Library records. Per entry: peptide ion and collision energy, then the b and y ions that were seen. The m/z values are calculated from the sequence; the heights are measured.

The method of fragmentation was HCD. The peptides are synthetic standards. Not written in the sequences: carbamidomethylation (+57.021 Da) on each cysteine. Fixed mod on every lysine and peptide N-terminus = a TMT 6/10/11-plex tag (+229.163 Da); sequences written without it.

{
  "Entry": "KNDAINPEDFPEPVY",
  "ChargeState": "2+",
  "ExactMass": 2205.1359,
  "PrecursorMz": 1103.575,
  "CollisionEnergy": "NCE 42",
  "ions": [[182.081, 111, "y1"], [281.150, 270, "y2"], [378.202, 365, "y3"], [587.428, 270, "b1"], [606.361, 32, "b7 2+"], [670.882, 48, "b8 2+"], [701.471, 143, "b2"], [728.396, 206, "b9 2+"], [816.498, 999, "b3"], [887.535, 397, "b4"], [1000.619, 159, "b5"], [1114.662, 301, "b6"], [1455.784, 48, "b9"]]
}

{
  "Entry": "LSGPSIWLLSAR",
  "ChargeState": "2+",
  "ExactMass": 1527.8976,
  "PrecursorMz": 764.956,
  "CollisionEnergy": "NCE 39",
  "ions": [[175.119, 839, "y1"], [246.156, 140, "y2"], [333.188, 220, "y3"], [343.254, 999, "b1"], [430.286, 519, "b2"], [446.272, 150, "y4"], [487.308, 310, "b3"], [559.356, 120, "y5"], [584.361, 30, "b4"], [671.393, 350, "b5"], [745.436, 180, "y6"], [784.477, 839, "b6"], [858.520, 50, "y7"], [945.552, 40, "y8"], [970.556, 390, "b7"], [1042.604, 170, "y9"], [1083.640, 200, "b8"], [1099.626, 240, "y10"], [1186.658, 599, "y11"], [1196.724, 70, "b9"], [1283.756, 20, "b10"], [1354.793, 50, "b11"]]
}

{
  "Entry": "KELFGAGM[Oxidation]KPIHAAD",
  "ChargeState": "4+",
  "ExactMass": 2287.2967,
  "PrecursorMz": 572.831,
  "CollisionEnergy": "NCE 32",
  "ions": [[134.045, 30, "y1"], [205.082, 40, "y2"], [276.119, 40, "y3"], [294.218, 40, "b1 2+"], [358.739, 130, "b2 2+"], [413.178, 210, "y4"], [415.281, 100, "b3 2+"], [488.815, 120, "b4 2+"], [517.326, 150, "b5 2+"], [552.845, 140, "b6 2+"], [556.004, 999, "b9 3+"], [581.355, 210, "b7 2+"], [588.355, 70, "b10 3+"], [626.049, 819, "b11 3+"], [628.337, 110, "y10 2+"], [654.873, 40, "b8 2+"], [671.736, 90, "b12 3+"]]
}